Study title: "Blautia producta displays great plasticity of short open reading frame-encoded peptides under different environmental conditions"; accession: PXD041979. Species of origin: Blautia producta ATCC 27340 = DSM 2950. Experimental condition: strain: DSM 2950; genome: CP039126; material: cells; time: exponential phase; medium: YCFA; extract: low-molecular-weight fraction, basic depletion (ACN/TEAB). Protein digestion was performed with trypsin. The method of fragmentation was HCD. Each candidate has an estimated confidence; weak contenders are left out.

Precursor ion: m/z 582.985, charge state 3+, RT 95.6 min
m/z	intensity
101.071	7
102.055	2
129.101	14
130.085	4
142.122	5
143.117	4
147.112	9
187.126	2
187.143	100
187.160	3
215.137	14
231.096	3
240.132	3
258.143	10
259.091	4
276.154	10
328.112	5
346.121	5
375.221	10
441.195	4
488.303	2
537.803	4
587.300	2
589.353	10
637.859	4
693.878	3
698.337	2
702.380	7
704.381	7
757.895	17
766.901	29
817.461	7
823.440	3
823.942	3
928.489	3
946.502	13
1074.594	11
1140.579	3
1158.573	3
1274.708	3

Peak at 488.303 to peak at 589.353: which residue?
The distance between the peaks is 101.050, which fits the residue mass of threonine (T), 101.048.

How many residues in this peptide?
Number of residues: 15.

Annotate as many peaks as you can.
y1 +K at 147.112; y2 +E at 276.154; y3 +V at 375.221; y4 +I at 488.303; y5 +T at 589.353; y6 +D at 704.381; y7 +L at 817.461; y8 +E at 946.502; y9 +K at 1074.594; y9^2 at 537.803; y11 +SL at 1274.708; y11^2 at 637.859; y12^2 +E at 702.380; y13^2 +E at 766.901; y14^2 +I at 823.440; b2 +TI at 215.137; b10 at 1158.573; y1-H2O at 129.101; y1-NH3 at 130.085; y2-H2O at 258.143; y8-H2O at 928.489; y13-H2O^2 at 757.895; b10-H2O at 1140.579; a2 at 187.143; internal EE-CO at 231.096; internal EE at 259.091; internal EES-H2O at 328.112; internal EES at 346.121; E immonium at 102.055; y14^2 13C at 823.942

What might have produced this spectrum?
{"TIEESLKELDTIVEK": "99%"}

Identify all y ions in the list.
y1, y2, y3, y4, y5, y6, y7, y8, y9, y11, y12, y13 and y14.

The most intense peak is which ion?
The identity of the m/z 187.143 peak is a2: the first 2 residues (TI), charge 1+, minus CO.

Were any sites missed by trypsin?
1 in total, after K7.

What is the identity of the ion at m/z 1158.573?
m/z 1158.573 is assigned as b10, that is, the first 10 residues (TIEESLKELD), charge 1+.